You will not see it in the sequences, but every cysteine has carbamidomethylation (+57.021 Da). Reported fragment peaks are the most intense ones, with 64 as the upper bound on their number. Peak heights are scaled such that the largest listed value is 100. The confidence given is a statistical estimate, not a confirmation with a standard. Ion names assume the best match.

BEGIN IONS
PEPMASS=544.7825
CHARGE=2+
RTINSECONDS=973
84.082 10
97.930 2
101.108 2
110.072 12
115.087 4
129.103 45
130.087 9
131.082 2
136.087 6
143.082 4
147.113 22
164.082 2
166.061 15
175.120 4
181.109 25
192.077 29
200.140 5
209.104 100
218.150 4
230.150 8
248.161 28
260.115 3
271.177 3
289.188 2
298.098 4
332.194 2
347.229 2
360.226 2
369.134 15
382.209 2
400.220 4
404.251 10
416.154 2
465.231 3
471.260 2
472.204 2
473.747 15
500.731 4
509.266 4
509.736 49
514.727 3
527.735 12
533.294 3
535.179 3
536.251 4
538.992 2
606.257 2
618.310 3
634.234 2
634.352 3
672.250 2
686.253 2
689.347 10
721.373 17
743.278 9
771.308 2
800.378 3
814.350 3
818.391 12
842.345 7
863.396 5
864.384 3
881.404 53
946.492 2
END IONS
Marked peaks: 147.113 = y1+ +K | 218.150 = y2+ +A | 289.188 = y3+ +A | 360.226 = y4+ +A | 618.310 = y6+ +EE | 689.347 = y7+ +A | 818.391 = y8+ +E | 946.492 = y9+ +K | 473.747 = y9++ | 509.266 = y10++ +A | 143.082 = b2+ +AA | 271.177 = b3+ +K | 400.220 = b4+ +E | 471.260 = b5+ +A | 800.378 = b8+ +EEA | 129.103 = y1-H2O+ | 130.087 = y1-NH3+ | 200.140 = y2-H2O+ | 465.231 = y9-NH3++ | 382.209 = b4-H2O+ | 115.087 = a2+ | 84.082 = imm K-NH3 | 101.108 = imm K
Peptide call: AAKEAEEAAAK
Probability correct: 99%
Molecular formula: C45H77N13O18; Calculated monoisotopic mass: 1087.5510 Da; Mass error: -0.5 ppm; Share of listed intensity explained: 27%; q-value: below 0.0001; Taxon: Ectocarpus siliculosus
Another precursor seems to contribute: AHCSTEGVTK (2+), giving 209.104 = b2+ | 248.161 = y2+ | 347.229 = y3+ | 369.134 = b3+ | 404.251 = y4+ | 533.294 = y5+ | 721.373 = y7+ | 743.278 = b7+ | 842.345 = b8+ | 881.404 = y8+

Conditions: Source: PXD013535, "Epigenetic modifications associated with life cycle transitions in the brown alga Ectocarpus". Sample origin: Ectocarpus siliculosus. Sample details: strain: Ec32; material: histones from isolated nuclei; extract: acid-extracted histones, SDS-PAGE gel band, protease digest. Proteolytic enzyme: trypsin. Instrument = Q Exactive HF-X; fragmentation = HCD.